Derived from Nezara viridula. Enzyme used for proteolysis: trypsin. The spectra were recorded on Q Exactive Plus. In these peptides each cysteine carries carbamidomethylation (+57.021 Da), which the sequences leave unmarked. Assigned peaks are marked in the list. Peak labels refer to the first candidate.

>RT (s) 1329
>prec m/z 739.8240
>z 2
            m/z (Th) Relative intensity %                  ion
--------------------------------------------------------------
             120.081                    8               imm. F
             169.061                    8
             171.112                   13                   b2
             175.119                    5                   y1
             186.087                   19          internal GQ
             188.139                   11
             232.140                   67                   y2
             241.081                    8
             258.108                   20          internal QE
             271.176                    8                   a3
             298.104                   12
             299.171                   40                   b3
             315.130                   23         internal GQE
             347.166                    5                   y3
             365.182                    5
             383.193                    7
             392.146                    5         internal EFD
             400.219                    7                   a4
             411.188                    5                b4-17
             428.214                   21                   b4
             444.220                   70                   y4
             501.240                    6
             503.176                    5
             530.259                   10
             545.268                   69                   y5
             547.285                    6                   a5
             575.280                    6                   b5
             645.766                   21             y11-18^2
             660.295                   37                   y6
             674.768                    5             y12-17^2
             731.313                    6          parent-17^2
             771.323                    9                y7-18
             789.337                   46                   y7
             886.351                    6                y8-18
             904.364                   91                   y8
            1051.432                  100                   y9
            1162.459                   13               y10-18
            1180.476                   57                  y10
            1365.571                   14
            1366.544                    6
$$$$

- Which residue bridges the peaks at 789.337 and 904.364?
  Gap of 115.027 observed, consistent with residue mass 115.027 for aspartate (D).

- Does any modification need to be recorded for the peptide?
  Nope.

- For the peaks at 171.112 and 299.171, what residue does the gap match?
  The difference is 128.059, which corresponds to glutamine (Q), residue mass 128.059.

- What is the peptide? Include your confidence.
  LGQEFDEDTPDGR
Probability: 0.99

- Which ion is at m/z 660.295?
  m/z 660.295 is y6: the last 6 residues (DTPDGR), charge 1+.

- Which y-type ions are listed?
  y1, y2, y3, y4, y5, y6, y7, y8, y9 and y10.

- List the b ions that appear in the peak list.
  b2, b3, b4 and b5.